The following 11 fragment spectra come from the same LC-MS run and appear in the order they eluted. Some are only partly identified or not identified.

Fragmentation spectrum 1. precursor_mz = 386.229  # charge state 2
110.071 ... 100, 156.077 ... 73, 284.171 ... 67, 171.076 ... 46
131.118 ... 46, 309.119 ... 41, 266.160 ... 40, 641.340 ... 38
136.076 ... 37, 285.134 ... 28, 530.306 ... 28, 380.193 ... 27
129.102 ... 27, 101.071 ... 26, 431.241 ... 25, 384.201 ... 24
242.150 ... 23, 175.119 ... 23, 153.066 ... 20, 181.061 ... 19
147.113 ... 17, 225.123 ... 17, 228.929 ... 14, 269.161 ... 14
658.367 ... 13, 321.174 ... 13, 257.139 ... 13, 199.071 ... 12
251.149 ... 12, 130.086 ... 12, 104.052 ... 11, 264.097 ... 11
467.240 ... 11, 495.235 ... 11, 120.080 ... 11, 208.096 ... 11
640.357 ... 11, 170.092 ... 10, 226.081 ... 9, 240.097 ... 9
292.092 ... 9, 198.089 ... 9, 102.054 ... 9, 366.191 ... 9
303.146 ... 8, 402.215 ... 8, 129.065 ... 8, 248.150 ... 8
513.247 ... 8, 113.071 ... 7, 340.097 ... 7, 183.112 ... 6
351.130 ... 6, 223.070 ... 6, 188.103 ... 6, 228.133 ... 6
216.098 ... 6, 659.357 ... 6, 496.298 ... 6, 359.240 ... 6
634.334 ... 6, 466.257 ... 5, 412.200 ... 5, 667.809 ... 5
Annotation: no ion series assigned
Best hit: no peptide assigned

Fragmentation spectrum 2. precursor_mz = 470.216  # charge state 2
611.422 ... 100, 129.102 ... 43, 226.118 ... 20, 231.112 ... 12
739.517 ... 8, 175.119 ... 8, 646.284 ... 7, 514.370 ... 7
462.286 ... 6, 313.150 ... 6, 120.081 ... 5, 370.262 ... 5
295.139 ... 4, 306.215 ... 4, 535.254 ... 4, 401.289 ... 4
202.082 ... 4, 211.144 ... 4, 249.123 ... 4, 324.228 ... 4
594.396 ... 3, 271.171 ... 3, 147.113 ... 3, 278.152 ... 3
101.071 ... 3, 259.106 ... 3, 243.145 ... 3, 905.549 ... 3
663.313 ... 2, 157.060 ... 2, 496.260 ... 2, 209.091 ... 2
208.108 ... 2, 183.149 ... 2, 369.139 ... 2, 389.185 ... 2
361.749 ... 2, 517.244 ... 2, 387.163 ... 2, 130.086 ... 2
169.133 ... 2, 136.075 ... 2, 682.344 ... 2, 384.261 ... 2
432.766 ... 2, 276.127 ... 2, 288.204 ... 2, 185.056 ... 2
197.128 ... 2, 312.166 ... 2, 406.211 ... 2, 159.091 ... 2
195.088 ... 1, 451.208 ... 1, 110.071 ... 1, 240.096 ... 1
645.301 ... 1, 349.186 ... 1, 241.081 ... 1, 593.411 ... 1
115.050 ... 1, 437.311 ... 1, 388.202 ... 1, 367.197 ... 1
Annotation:
147.113,y1 +K
278.152,y2 +M
406.211,y3 +Q
535.254,y4 +E
663.313,y5 +Q
129.102,y1-18
130.086,y1-17
388.202,y3-18
389.185,y3-17
517.244,y4-18
645.301,y5-18
646.284,y5-17
259.106,b2-18
387.163,b3-18
249.123,a2
101.071,Imm-Q
120.081,Imm-F
Best hit: EFQEQMK [90%]
Chemical formula: C40H62N10O14S
Intensity explained: 26%

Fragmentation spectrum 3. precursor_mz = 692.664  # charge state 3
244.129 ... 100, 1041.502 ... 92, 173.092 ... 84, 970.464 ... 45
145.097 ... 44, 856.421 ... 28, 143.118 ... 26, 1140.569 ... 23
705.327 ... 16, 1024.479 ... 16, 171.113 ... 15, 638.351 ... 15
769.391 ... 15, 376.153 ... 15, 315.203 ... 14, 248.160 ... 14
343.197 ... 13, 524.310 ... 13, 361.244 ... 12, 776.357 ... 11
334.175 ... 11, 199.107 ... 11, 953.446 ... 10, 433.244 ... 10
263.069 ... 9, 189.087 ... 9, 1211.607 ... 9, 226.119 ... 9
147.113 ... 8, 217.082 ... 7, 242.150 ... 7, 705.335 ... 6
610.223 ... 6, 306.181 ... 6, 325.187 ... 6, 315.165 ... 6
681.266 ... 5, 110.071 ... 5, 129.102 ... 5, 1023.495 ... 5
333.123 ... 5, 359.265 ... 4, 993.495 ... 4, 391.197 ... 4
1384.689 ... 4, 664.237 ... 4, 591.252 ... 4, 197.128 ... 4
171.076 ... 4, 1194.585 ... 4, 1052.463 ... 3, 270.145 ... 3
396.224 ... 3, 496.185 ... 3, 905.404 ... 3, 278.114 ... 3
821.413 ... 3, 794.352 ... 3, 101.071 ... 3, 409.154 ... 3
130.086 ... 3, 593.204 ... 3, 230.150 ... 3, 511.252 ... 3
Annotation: no ion series assigned
Best hit: unidentified
A peptide near this m/z would explain some peaks: TAAVANSMNYLTK, 2+, precursor 692.35. Ions: y1 147.113, b2 173.092, b3 244.129, y2 248.160, b4 343.197, y3 361.244, y4 524.310, y5 638.351, y6 769.391, y7 856.421, y8 970.464, y9 1041.502, y10 1140.569, y11 1211.607

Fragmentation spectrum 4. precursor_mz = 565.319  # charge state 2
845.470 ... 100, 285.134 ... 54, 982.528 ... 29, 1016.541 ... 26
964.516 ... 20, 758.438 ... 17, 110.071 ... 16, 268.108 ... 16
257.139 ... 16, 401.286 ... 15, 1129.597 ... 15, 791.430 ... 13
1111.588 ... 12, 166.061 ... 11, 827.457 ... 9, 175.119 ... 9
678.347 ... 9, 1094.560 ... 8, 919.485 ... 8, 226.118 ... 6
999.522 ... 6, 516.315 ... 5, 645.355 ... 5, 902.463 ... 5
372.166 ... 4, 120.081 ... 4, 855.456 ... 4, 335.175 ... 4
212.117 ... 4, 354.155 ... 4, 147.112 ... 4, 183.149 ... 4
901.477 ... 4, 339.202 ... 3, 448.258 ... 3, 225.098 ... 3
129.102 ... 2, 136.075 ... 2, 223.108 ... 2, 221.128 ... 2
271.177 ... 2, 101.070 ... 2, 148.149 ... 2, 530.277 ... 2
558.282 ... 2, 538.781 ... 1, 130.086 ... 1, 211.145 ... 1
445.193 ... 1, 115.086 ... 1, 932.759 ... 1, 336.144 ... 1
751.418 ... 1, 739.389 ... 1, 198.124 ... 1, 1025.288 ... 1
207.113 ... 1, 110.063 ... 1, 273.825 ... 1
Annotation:
147.112,y1 +K
335.175,y3 +GM
448.258,y4 +I
678.347,y6 +TE
791.430,y7 +I
919.485,y8 +Q
1016.541,y9 +P
211.145,b2 +LP
339.202,b3 +Q
129.102,y1-18
130.086,y1-17
901.477,y8-18
902.463,y8-17
999.522,y9-17
183.149,a2
101.070,Imm-Q
Best hit: LPQITEIGMK [99%]
Chemical formula: C50H88N12O15S
Intensity explained: 19%
Probably mixed in: FHSLEDLIR, 2+, precursor 565.30. Ions: y1 175.119, b2 285.134, b3 372.166, y3 401.286, y4 516.315, y5 645.355, y6 758.438, y7 845.470, y8 982.528

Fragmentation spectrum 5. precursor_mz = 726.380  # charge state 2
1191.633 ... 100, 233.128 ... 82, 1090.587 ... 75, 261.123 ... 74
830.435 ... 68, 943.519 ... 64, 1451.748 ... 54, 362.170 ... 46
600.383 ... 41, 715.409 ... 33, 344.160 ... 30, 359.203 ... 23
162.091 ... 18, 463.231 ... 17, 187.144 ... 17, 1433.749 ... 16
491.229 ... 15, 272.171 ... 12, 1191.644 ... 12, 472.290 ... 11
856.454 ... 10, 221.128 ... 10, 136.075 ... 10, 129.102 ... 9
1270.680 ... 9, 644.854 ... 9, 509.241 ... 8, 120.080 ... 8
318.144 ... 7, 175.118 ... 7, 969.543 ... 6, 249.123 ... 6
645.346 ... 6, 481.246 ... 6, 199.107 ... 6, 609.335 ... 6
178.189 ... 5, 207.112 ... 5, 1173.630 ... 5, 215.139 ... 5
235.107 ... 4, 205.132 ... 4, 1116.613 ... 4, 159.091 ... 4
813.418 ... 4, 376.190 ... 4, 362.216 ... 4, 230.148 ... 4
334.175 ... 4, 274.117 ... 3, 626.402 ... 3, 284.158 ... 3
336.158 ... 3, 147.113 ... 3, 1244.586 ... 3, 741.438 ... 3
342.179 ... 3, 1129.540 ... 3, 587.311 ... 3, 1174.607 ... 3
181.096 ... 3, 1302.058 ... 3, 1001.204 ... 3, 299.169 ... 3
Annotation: no ion series assigned
Best hit: unknown

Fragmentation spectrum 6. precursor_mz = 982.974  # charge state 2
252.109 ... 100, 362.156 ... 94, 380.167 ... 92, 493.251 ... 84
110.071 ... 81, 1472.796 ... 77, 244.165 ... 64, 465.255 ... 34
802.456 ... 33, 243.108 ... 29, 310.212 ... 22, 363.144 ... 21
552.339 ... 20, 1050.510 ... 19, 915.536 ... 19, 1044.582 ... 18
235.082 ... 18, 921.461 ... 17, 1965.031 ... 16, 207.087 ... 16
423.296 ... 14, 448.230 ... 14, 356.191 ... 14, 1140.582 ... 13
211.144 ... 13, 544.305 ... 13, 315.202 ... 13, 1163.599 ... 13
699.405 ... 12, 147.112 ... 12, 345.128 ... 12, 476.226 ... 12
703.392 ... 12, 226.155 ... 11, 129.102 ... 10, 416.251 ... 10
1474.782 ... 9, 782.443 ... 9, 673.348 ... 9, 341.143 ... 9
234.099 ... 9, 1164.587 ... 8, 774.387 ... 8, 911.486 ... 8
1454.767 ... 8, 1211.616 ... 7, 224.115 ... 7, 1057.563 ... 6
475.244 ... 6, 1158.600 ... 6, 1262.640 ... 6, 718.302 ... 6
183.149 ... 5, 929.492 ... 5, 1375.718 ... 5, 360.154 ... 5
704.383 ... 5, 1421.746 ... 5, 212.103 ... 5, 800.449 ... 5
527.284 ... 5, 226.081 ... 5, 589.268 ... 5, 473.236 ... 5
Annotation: no ion series assigned
Best hit: unidentified

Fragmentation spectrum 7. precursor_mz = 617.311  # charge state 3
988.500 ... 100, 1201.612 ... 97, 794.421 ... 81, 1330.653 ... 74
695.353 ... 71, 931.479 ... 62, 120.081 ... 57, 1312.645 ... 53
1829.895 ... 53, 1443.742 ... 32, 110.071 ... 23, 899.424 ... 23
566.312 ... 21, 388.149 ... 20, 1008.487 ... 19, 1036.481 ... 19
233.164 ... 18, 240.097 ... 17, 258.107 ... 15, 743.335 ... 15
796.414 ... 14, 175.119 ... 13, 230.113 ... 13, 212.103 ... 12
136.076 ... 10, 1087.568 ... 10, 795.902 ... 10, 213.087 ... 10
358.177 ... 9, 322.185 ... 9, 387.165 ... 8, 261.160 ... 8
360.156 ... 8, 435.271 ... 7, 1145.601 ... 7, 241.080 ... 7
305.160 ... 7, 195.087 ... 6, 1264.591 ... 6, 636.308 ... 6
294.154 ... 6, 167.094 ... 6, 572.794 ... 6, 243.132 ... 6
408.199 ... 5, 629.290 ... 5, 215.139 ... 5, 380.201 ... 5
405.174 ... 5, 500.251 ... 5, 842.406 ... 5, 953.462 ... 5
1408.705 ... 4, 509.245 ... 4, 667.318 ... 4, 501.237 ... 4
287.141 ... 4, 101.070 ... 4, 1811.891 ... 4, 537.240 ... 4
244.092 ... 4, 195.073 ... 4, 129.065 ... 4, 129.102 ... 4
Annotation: no ion series assigned
Best hit: no confident match

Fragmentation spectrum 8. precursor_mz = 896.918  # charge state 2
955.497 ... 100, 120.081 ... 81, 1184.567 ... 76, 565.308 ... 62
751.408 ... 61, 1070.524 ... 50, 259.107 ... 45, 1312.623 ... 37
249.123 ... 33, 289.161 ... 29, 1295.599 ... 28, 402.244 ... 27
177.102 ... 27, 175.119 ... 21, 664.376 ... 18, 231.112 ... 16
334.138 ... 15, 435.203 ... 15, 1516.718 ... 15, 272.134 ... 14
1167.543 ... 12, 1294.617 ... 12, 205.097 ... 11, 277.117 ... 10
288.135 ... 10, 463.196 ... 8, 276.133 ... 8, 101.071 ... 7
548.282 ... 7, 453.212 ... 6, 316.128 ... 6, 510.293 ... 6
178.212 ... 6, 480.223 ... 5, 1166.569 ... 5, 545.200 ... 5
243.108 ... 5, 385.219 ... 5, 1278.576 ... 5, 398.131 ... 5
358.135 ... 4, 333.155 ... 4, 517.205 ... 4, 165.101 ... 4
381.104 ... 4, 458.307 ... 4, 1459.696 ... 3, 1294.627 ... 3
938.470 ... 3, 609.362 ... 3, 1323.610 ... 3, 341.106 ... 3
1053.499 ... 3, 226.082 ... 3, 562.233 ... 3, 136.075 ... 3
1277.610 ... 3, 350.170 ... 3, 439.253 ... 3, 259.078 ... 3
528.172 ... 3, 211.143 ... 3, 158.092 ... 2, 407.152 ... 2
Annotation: no ion series assigned
Best hit: no peptide assigned

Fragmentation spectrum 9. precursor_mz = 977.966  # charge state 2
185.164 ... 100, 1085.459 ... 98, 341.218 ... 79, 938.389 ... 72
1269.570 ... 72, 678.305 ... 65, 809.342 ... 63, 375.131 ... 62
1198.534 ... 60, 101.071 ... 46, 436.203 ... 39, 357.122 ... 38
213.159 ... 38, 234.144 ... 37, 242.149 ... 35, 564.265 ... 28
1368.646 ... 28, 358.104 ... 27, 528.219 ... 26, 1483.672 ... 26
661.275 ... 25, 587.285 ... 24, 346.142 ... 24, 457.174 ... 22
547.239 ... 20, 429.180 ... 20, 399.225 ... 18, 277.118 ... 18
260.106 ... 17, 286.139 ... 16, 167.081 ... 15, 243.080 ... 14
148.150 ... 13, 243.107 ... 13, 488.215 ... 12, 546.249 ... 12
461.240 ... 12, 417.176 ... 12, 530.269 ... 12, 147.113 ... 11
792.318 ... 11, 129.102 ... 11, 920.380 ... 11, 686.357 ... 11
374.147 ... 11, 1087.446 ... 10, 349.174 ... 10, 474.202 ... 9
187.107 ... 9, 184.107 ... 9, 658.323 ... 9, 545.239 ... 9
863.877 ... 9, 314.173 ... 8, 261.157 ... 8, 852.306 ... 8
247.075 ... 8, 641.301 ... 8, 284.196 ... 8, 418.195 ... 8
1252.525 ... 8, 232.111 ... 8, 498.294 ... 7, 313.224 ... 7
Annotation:
147.113,y1 +K
234.144,y2 +S
349.174,y3 +D
436.203,y4 +S
564.265,y5 +Q
678.305,y6 +N
809.342,y7 +M
938.389,y8 +E
1085.459,y9 +F
1198.534,y10 +L
1269.570,y11 +A
1368.646,y12 +V
1483.672,y13 +D
213.159,b2 +VI
341.218,b3 +Q
587.285,b5 +MD
686.357,b6 +V
129.102,y1-18
418.195,y4-18
546.249,y5-18
547.239,y5-17
661.275,y6-17
792.318,y7-17
920.380,y8-18
185.164,a2
313.224,a3
232.111,int. QM-28
242.149,int. IQ
243.107,int. NQ
247.075,int. MD
260.106,int. QM
261.157,int. LF
277.118,int. FE
284.196,int. VAL
286.139,int. DVA
346.142,int. MDV
374.147,int. MNQ
375.131,int. QMD
399.225,int. DVAL
417.176,int. MDVA
461.240,int. ALFE
474.202,int. QMDV
488.215,int. IQMD
101.071,Imm-Q
Best hit: VIQMDVALFEMNQSDSK [99%]
Chemical formula: C83H135N21O29S2
Intensity explained: 82%

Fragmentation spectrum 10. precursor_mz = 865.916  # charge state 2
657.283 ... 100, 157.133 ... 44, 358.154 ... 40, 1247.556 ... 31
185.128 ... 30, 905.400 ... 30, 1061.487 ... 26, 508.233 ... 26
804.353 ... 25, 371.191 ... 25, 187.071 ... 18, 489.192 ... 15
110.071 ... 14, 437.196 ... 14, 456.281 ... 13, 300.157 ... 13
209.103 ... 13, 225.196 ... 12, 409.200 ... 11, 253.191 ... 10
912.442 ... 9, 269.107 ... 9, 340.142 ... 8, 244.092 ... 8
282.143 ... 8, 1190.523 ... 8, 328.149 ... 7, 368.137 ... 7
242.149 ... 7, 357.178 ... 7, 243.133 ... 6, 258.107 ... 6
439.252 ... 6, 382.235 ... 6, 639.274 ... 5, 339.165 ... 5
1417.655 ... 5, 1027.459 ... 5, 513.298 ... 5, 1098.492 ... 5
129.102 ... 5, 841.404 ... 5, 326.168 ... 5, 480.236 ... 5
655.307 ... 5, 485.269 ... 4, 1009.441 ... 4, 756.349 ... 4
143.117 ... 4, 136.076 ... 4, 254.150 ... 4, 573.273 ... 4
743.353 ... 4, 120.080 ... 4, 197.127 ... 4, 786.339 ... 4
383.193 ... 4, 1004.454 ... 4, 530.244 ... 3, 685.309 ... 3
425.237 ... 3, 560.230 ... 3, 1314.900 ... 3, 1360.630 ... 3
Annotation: no ion series assigned
Best hit: none found

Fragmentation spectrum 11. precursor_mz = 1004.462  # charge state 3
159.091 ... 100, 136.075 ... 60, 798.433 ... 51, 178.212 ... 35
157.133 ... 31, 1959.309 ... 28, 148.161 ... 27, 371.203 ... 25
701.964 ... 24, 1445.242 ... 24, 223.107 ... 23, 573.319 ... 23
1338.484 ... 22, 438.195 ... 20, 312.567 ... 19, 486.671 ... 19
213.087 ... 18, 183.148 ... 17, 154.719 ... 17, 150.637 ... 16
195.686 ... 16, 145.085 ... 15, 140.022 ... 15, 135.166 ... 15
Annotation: no ion series assigned
Best hit: no confident match

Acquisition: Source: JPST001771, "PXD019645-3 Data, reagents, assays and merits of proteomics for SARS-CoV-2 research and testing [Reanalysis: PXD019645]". Conditions of this sample: material: cells. The sample was digested using trypsin. Spectra were acquired on Orbitrap Fusion Lumos.